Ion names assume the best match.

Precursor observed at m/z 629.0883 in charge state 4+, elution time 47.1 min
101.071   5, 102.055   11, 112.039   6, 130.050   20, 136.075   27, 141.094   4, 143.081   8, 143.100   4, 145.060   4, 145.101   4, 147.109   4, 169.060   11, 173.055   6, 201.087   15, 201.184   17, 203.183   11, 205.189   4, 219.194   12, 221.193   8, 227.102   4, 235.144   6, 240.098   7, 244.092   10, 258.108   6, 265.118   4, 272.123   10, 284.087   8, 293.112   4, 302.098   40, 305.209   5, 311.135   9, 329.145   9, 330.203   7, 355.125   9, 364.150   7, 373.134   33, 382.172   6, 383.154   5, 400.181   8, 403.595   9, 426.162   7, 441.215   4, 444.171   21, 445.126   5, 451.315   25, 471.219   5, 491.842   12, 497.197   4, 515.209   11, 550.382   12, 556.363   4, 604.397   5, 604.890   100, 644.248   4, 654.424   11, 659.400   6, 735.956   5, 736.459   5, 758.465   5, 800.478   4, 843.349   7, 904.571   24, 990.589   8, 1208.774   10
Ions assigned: {"y_1": 451.32, "y_2": 550.38, "y_3 2+": 491.84, "y_4 2+": 556.36, "y_5": 1208.77, "y_5 2+": 604.89, "y_5 3+": 403.60, "y_6 2+": 654.42, "y_7 2+": 735.96, "y_8 2+": 800.48, "b_1": 130.05, "b_3": 302.10, "b_4": 373.13, "b_5": 444.17, "b_6": 515.21, "b_7": 644.25, "b_9": 843.35, "b_2-H2O": 169.06, "b_3-H2O": 284.09, "b_4-H2O": 355.13, "b_5-H2O": 426.16, "b_6-H2O": 497.20, "a_1": 102.06, "int(AA)": 143.08, "int(GD-CO)": 145.06, "int(GD)": 173.06, "int(AE)": 201.09, "int(PE)": 227.10, "int(EQ-H2O)": 240.10, "int(GDA)": 244.09, "int(EQ)": 258.11, "int(EY-CO)": 265.12, "int(AAE)": 272.12, "int(EY)": 293.11, "int(AEQ-H2O)": 311.14, "int(AEQ)": 329.15, "int(AEY)": 364.15, "int(AAEQ)": 400.18, "int(PEK(itraq8))": 659.40, "int(VPEK(itraq8))": 758.47, "Q immonium": 101.07, "Y immonium": 136.08, "whole tag": 305.21, "y_7 2+ isotope": 736.46}
Interpretation: (ac)-SGDAAAEQAAEYVPEK(itraq8)VK(itraq8) - very high
PTMs: acetylation on the N-terminus, an iTRAQ 8-plex tag on K16 and an iTRAQ 8-plex tag on K18
Molecular formula: C96[13C]14H177N27[15N]2O37
Monoisotopic mass: 2512.3271 Da
Explained intensity: 79%
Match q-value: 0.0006

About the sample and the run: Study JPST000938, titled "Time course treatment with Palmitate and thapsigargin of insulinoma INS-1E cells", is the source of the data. Taxonomy: Rattus rattus. The peptides come from proteins digested with trypsin. Instrument: LTQ Orbitrap Velos (fragmentation by HCD).